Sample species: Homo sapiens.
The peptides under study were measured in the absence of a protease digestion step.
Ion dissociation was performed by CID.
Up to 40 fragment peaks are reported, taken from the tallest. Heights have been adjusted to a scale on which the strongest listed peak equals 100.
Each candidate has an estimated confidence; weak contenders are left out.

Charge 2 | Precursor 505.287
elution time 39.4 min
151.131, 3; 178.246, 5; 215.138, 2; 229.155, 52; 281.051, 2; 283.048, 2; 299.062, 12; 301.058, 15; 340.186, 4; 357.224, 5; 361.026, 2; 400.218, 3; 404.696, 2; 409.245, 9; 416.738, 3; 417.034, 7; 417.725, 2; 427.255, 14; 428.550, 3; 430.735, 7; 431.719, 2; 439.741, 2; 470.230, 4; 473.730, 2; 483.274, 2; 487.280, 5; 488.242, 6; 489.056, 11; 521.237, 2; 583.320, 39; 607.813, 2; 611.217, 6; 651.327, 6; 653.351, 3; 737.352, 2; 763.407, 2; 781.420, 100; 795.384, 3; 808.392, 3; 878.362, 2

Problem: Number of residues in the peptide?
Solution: It has 9 residues.

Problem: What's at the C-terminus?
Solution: L/I, leucine or isoleucine.

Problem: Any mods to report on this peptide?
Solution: None.

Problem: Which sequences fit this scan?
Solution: RLSPEPTPL (prob. 0.99)

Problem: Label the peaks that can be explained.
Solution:
- b7, 781.420
- y2, 229.155
- b5, 583.320
- y4, 427.255
- y4-H2O, 409.245
- b8-H2O++, 430.735
- b3, 357.224
- y6, 653.351
- b8++, 439.741
- b7-H2O, 763.407